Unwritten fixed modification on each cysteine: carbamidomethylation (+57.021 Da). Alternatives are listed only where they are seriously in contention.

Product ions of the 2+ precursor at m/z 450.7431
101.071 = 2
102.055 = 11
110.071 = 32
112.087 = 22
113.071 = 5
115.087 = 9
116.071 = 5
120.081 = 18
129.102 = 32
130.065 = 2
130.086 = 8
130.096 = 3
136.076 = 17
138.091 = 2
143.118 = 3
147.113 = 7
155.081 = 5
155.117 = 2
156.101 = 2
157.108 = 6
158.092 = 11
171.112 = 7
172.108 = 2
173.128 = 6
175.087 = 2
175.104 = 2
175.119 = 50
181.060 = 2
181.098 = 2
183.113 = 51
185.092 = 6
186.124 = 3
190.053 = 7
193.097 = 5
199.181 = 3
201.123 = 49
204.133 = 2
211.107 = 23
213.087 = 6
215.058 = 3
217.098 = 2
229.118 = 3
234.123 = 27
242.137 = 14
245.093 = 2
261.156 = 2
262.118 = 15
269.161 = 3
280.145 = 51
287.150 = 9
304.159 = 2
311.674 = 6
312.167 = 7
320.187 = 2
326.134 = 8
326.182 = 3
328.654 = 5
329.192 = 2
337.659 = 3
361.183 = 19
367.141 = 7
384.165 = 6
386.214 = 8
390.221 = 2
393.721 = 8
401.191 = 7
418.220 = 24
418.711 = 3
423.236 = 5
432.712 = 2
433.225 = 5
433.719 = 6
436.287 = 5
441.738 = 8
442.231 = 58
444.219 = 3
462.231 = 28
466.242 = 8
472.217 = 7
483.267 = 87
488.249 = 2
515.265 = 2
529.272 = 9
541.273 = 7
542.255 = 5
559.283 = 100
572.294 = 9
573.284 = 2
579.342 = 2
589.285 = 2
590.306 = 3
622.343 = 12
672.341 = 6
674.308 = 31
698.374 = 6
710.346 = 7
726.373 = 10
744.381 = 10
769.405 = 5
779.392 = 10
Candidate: NFRPGPGR
ID confidence: 99%
Elemental formula: C39H61N15O10 | Precursor mass error: -1.0 ppm | Intensity explained: 38% | Bond coverage: 6 of 7 | Neutral mass: 899.472 Da | Residues whose order the peaks leave open: P6-G7
Fragment ions: 112.09 immonium R-17, 120.08 immonium F, 157.11 y_1-18, 158.09 y_1-17, 175.12 y_1, 234.12 a_2, 242.14 y_5(2+), 245.09 b_2-17, 262.12 b_2, 311.67 y_6-17(2+), 312.17 y_3-17, 320.19 y_6(2+), 329.19 y_3, 386.21 y_4, 390.22 a_3, 393.72 y_7(2+), 401.19 b_3-17, 418.22 b_3, 441.74 precursor-18(2+), 442.23 precursor-17(2+), 466.24 y_5-17, 483.27 y_5, 572.29 b_5, 622.34 y_6-17, 698.37 a_7, 726.37 b_7, 769.41 y_7-17
Probable second peptide in the scan: EVDPTGER, charge 2, m/z 451.71; its peaks: 229.12 b_2, 304.16 y_2, 361.18 y_3, 462.23 y_4, 559.28 y_5, 674.31 y_6

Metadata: Origin (species): Nicotiana benthamiana. The study searches for proteins that interact with lipid droplet biogenesis factors in plants. GFP-tagged Arabidopsis LDIP and SEIPIN1 (with or without co-expressed LEC2) or free GFP were transiently expressed in Nicotiana benthamiana leaves and captured on GFP-Trap beads, and co-purified proteins were identified by mass spectrometry. Conditions of this sample: material: leaf GFP affinity capture eluate; extract: GFP-Trap pull-down, in-gel trypsin digest. Digestion enzyme: trypsin. MS/MS acquired on Q Exactive.